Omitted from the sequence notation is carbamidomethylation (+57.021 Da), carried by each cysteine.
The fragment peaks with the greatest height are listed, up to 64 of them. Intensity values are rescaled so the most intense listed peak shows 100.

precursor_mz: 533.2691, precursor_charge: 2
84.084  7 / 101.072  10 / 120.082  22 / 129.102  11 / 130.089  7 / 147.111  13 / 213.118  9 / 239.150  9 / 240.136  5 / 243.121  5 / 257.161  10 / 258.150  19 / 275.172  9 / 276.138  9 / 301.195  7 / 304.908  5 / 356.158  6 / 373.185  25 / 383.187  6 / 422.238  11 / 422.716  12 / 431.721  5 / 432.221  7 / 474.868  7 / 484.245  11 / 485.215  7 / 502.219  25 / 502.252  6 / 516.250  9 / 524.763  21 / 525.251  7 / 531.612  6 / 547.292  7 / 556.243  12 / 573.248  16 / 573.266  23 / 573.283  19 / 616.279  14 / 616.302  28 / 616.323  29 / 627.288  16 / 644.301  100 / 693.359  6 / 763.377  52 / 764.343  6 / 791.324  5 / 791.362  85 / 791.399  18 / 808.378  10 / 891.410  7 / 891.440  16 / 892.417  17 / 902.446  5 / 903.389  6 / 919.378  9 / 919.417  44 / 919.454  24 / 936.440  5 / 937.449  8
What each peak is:
147.111	y1
275.172	y2
422.238	y3
693.359	y6
808.378	y7
373.185	b3
502.219	b4
573.266	b5
644.301	b6
791.362	b7
919.417	b8
129.102	y1-H2O
257.161	y2-H2O
258.150	y2-NH3
547.292	y5-NH3
891.410	y8-H2O
892.417	y8-NH3
356.158	b3-NH3
556.243	b5-NH3
616.302	a6
524.763	precursor-NH3++
101.072	Q immonium
120.082	F immonium
Plausible peptides:
1. RTDEAAFQK | 99%
PTMs: none
Calculated mass: 1064.5251 Da
Mass error: -1.3 ppm
Explained intensity: 57%
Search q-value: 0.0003
Species: Homo sapiens

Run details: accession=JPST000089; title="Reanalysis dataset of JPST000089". The origin of the sample is Homo sapiens. Conditions of this sample: strain: TIG-120; material: dermal fibroblast cells. Protease: trypsin. The instrument used was TripleTOF 5600.